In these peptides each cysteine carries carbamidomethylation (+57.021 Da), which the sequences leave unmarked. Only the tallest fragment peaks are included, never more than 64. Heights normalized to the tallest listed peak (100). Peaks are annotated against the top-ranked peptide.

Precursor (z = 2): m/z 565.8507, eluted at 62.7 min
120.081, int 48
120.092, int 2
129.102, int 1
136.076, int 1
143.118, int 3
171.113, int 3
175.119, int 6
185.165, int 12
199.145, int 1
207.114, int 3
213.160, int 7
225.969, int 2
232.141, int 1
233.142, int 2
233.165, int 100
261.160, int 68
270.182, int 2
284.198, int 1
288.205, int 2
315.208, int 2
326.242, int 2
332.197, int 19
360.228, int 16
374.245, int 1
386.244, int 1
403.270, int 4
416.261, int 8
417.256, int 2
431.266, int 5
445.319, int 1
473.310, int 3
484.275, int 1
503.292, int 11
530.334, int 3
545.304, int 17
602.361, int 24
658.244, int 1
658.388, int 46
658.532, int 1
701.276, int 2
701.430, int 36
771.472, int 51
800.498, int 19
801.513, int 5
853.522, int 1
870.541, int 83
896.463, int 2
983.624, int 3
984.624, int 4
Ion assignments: 175.119 (y1); 288.205 (y2); 416.261 (y3); 545.304 (y4); 658.388 (y5); 771.472 (y6); 386.244 (y6^2+); 870.541 (y7); 983.624 (y8); 261.160 (b2); 360.228 (b3); 473.310 (b4); 853.522 (y7-NH3); 233.165 (a2); 445.319 (a4); 185.165 (int. IV-CO); 213.160 (int. IV); 326.242 (int. IVI); 484.275 (int. ILEQ); 120.081 (immonium F)
Match: FIVILEQIR
Confidence in the match: confident, 99%
Calculated monoisotopic mass: 1129.6859 Da | Matched intensity: 75% | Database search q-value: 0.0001 | Order not fixed by the main ion series: none
Probable co-eluting peptide: FLAVVVSALGR, charge 2, m/z 566.35; its peaks: 232.141 (y2); 332.197 (b3); 431.266 (b4); 503.292 (y5); 530.334 (b5); 602.361 (y6); 701.430 (y7); 800.498 (y8); 984.624 (y10)

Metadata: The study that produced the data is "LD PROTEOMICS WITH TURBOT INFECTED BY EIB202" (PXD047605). Species sampled: Scophthalmus maximus. Sample details: material: liver lipid droplets; time: 48 hours post-injection; treatment: PBS injection (control). The protease used was trypsin. Which instrument and fragmentation? Q Exactive HF and HCD.